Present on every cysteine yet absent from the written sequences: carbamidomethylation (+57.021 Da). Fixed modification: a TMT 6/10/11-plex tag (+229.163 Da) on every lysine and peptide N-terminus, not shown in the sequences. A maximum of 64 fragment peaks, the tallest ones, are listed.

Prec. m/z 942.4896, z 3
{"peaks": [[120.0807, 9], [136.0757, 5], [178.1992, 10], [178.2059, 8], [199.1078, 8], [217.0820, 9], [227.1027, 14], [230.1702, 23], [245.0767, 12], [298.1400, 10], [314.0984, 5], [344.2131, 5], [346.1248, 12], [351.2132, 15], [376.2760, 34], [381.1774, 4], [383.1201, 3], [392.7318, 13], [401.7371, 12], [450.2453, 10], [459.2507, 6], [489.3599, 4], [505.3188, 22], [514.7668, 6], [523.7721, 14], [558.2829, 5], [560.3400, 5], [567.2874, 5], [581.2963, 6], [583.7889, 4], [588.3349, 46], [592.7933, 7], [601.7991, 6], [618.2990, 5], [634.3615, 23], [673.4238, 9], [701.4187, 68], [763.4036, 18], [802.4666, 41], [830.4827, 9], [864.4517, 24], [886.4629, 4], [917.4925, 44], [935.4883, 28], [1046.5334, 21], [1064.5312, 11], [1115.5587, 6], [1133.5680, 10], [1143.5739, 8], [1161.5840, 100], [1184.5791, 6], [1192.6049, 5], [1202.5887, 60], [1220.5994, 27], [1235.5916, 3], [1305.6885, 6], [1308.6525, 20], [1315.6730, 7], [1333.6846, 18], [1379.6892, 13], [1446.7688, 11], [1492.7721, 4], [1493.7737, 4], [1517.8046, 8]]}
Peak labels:
120.08 immonium F
199.11 internal PE-CO
217.08 internal TD
227.10 internal PE
230.17 intact tag
245.08 internal DE
298.14 internal PEA
344.21 b2
346.12 internal TDE
376.28 y1
505.32 y2
560.34 a4
581.30 y8 2+
588.33 b4
634.36 y3
673.42 a5
701.42 b5
763.40 y4
802.47 b6
864.45 y5
917.49 b7
935.49 y6
1046.53 b8
1064.53 y7
1115.56 b9-H2O
1133.57 b9
1143.57 y8-H2O
1161.58 y8
1184.58 y19-NH3 2+
1192.60 a10
1202.59 b10-H2O
1220.60 b10
1305.69 a11
1308.65 y9
1315.67 b11-H2O
1333.68 b11
1379.69 y10
1446.77 b12
1492.77 y11
1493.77 y11 M+1
1517.80 b13
Top hit: GGPFLTDESSLLAFPEATEEEK, confident
Mods: only the fixed ones | Error: +1.6 ppm | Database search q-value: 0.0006 | Observed mass: 2824.447 Da | Peptide ends: one end was not made by the enzyme

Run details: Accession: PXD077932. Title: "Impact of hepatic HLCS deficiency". Origin (species): Mus musculus. Sample conditions: run type: fraction series; material: liver; genotype: Hlcs floxed; time: 24 h fasted; tmt mix: eGFP-injected control and iCre-injected Hlcs liver knockout; fraction: 1. Proteins were digested with trypsin. Instrument: Orbitrap Fusion Lumos, HCD.